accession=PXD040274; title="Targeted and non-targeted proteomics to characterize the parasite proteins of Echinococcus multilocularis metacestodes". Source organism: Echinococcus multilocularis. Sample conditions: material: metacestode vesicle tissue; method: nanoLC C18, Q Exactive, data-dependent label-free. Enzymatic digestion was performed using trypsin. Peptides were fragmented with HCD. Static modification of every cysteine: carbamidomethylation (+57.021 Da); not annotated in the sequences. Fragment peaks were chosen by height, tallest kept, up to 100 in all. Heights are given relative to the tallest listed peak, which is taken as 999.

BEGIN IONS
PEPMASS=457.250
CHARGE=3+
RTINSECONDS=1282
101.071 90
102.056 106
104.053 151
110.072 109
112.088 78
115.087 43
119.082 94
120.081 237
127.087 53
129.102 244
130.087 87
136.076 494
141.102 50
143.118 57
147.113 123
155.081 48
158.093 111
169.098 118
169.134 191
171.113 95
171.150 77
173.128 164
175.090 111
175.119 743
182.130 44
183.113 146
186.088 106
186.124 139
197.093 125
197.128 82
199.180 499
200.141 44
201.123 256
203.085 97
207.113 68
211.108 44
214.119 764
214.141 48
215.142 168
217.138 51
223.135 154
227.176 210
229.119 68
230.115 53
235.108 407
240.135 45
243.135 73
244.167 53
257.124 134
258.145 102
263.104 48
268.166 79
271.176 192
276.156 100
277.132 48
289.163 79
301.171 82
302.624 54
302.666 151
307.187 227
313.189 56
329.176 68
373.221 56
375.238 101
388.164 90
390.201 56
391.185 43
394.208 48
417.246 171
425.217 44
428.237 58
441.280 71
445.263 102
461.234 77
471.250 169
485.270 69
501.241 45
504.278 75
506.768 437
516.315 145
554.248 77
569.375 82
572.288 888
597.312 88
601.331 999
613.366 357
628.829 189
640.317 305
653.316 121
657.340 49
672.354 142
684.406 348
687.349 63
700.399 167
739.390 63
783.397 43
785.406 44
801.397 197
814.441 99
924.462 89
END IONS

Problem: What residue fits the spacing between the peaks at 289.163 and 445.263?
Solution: Peak-to-peak difference 156.100; matches arginine (R), residue mass 156.101.

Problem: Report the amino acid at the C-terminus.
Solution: R (arginine).

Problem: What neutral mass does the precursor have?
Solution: Evaluating 3 × (m/z − 1.00728) gives 1368.728 Da.

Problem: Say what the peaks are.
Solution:
175.119 → y1+ +R
289.163 → y3+ +GG
445.263 → y4+ +R
223.135 → y4++
657.340 → y6+ +PD
329.176 → y6++
471.250 → y9++ +GQV
506.768 → y10++ +A
572.288 → y11++ +M
628.829 → y12++ +L
227.176 → b2+ +IL
158.093 → y1-NH3+
428.237 → y4-NH3+
640.317 → y6-NH3+
739.390 → y7-NH3+
924.462 → y9-NH3+
597.312 → b6-NH3+
199.180 → a2+
257.124 → internal-AGQ
388.164 → internal-MAGQ
101.071 → imm. Q
104.053 → imm. M
112.088 → imm. R-NH3

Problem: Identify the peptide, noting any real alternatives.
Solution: ILMAGQVPDRGGR
P(correct): 99%
Next best: nothing close
Likely co-fragmented peptide: VNVPESIR, 2+, precursor 457.26. Ions: b2+ 214.119, b3+ 313.189, y3+ 375.238, y4+ 504.278, y5+ 601.331, y6+ 700.399, y7+ 814.441